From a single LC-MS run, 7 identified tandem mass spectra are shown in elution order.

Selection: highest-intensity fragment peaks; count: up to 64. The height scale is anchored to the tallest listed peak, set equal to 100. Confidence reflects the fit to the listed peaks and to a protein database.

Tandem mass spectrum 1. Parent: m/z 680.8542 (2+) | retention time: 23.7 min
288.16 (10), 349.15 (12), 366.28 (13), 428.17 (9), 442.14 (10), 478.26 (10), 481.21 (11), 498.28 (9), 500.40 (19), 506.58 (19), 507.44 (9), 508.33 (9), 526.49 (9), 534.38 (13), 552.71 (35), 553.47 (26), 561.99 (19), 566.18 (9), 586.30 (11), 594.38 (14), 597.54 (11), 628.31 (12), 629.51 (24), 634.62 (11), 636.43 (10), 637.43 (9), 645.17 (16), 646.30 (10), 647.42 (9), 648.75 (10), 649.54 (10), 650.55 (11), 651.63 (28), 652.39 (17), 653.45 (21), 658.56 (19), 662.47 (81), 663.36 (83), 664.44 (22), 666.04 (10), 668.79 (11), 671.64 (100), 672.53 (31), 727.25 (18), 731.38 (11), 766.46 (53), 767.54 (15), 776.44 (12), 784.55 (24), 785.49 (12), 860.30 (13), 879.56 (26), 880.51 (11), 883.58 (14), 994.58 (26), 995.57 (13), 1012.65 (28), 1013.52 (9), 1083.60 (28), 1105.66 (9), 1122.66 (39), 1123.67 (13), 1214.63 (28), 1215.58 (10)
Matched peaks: 349.15 [y3] | 478.26 [y4] | 671.64 [precursor-H2O²⁺] | 727.25 [b7] | 766.46 [b8-H2O] | 767.54 [b8-H2O M+1] | 776.44 [y8] | 784.55 [b8] | 785.49 [b8 M+1] | 883.58 [b9] | 994.58 [b10-H2O] | 1012.65 [b10] | 1013.52 [b10 M+1] | 1083.60 [b11] | 1214.63 [b12] | 1215.58 [b12 M+1]
Sequences that fit:
* RQTQAAAGVEAMK - confident, 98%

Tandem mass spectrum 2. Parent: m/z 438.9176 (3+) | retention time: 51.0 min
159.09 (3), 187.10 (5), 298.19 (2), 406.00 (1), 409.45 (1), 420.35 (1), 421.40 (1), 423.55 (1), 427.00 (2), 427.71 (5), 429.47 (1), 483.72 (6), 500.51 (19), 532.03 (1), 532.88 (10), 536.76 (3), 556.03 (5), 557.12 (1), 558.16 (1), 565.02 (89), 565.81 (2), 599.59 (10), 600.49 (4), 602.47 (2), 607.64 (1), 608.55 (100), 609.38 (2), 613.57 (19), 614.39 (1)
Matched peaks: 159.09 [a2] | 187.10 [b2] | 500.51 [y9²⁺] | 556.03 [y10-H2O²⁺] | 565.02 [y10²⁺] | 599.59 [y11-H2O²⁺] | 608.55 [y11²⁺]
Sequences that fit:
* VSEGQLVEAVRK - probable, 90%

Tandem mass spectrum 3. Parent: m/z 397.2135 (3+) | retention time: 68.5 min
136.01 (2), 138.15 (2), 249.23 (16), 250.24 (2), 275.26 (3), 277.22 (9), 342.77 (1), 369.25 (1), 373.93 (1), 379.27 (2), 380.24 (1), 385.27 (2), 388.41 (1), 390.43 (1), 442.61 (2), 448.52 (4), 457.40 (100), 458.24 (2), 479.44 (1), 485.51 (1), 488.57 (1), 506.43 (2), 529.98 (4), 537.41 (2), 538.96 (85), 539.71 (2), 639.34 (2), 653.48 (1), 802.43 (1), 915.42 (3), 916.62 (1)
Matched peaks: 136.01 [immonium Y] | 249.23 [a2] | 275.26 [y2] | 277.22 [b2] | 448.52 [y8-H2O²⁺] | 457.40 [y8²⁺] | 529.98 [y9-H2O²⁺] | 537.41 [y4] | 538.96 [y9²⁺] | 915.42 [b8]
Sequences that fit:
* IYGTAFFDKK - confident, 99%

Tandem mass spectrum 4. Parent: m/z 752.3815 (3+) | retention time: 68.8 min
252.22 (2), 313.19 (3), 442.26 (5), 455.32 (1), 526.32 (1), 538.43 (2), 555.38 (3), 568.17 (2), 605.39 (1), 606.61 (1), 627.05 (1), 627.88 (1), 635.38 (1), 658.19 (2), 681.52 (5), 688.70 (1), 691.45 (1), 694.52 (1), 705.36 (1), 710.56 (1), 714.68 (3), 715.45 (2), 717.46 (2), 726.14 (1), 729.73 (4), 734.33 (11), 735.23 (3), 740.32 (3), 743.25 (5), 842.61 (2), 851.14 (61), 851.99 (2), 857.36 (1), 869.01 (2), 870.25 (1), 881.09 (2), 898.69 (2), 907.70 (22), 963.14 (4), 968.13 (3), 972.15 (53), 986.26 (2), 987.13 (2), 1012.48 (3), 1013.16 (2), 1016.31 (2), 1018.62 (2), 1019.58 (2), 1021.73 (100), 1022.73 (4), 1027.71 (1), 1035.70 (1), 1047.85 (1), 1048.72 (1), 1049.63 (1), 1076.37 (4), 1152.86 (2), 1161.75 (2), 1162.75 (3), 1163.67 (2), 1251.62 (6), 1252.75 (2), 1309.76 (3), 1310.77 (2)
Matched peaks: 313.19 [b3] | 555.38 [b5] | 681.52 [y18³⁺] | 714.68 [y19³⁺] | 734.33 [b13²⁺] | 851.14 [y15²⁺] | 907.70 [y16²⁺ or b16²⁺] | 963.14 [y17-H2O²⁺] | 972.15 [y17²⁺] | 1012.48 [y18-H2O²⁺] | 1021.73 [y18²⁺]
Sequences that fit:
* NVVEIPLNDEEQSKFAHSAK - probable, 90%

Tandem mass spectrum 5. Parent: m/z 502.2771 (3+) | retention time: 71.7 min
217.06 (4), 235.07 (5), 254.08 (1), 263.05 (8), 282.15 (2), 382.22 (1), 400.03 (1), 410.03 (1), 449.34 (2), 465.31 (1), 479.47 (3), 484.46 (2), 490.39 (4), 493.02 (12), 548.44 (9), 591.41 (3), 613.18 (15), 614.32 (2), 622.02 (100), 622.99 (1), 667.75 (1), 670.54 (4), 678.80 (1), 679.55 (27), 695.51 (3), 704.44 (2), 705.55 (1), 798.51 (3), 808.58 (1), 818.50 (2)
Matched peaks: 235.07 [a2] | 263.05 [b2] | 493.02 [b4-H2O] | 548.44 [y11²⁺] | 613.18 [y6] | 614.32 [y6 M+1] | 622.02 [y12²⁺] | 679.55 [y13²⁺] | 798.51 [y8]
Sequences that fit:
* FDFTPVGKPANIAK - probable, 90%

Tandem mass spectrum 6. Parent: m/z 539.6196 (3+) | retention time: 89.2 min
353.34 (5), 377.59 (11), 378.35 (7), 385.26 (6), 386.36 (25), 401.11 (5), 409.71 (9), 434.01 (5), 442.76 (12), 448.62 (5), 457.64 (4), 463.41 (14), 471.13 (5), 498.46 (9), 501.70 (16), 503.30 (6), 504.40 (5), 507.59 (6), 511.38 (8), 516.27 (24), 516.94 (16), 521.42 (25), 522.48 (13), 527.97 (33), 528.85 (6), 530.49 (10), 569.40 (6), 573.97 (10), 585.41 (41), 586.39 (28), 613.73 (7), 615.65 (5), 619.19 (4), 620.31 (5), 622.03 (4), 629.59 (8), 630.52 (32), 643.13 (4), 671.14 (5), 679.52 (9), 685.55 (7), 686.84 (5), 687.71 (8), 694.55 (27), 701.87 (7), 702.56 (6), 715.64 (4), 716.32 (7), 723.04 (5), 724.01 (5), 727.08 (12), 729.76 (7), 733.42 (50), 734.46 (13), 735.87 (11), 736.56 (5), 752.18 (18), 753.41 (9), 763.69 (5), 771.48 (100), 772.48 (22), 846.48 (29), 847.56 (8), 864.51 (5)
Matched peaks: 386.36 [y6²⁺] | 442.76 [y7²⁺] | 498.46 [y4] | 516.27 [y8²⁺] | 573.97 [y9²⁺] | 585.41 [y5] | 630.52 [y10²⁺] | 679.52 [b11²⁺] | 694.55 [y11²⁺] | 727.08 [b12-H2O²⁺] | 733.42 [b6] | 734.46 [b6 M+1] | 735.87 [b12²⁺] | 752.18 [y12²⁺] | 771.48 [y6] | 772.48 [y6 M+1] | 846.48 [b7] | 847.56 [b7 M+1]
Sequences that fit:
* NDKIDFIWSHTLK - confident, 99%

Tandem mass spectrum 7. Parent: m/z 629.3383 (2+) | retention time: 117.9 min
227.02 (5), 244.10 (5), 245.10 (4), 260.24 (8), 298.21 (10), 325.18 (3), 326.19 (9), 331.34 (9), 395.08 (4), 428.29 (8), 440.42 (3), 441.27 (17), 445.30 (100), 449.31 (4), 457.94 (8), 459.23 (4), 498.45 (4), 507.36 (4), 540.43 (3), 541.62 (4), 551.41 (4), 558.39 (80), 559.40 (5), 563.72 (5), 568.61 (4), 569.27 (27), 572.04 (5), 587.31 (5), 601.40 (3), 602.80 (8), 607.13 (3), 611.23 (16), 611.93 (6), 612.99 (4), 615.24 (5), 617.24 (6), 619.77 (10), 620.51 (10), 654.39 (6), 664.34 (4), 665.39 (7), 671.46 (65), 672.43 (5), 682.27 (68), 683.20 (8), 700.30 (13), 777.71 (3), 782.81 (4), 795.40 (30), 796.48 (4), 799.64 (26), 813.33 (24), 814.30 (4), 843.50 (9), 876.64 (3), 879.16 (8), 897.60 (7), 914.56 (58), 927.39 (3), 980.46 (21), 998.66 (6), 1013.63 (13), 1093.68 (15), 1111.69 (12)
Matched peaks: 227.02 [b2-H2O] | 245.10 [b2] | 260.24 [y2] | 326.19 [b3-H2O] | 331.34 [y3] | 428.29 [y4-NH3] | 441.27 [b4-H2O] | 445.30 [y4] | 457.94 [y8²⁺] | 459.23 [b4] | 507.36 [y9²⁺] | 540.43 [y5-H2O] | 558.39 [y5] | 559.40 [y5 M+1] | 569.27 [b5-H2O] | 587.31 [b5] | 620.51 [precursor-H2O²⁺] | 654.39 [y6-NH3] | 671.46 [y6] | 682.27 [b6-H2O] | 683.20 [b6-H2O M+1] | 700.30 [b6] | 795.40 [b7-H2O] | 799.64 [y7] | 813.33 [b7] | 814.30 [b7 M+1] | 897.60 [y8-NH3] | 914.56 [y8] | 927.39 [b8] | 980.46 [b9-H2O] | 1013.63 [y9] | 1093.68 [b10-H2O] | 1111.69 [b10]
Sequences that fit:
* EDVDQLINALK - confident, 99%

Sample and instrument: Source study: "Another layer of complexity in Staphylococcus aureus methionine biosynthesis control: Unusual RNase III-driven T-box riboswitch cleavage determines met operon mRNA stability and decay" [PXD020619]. Source species: Staphylococcus aureus subsp. aureus str. Newman. Proteolysis: trypsin. MS/MS fragmentation: CID. MS2 resolution: low (0.5 m/z tolerance).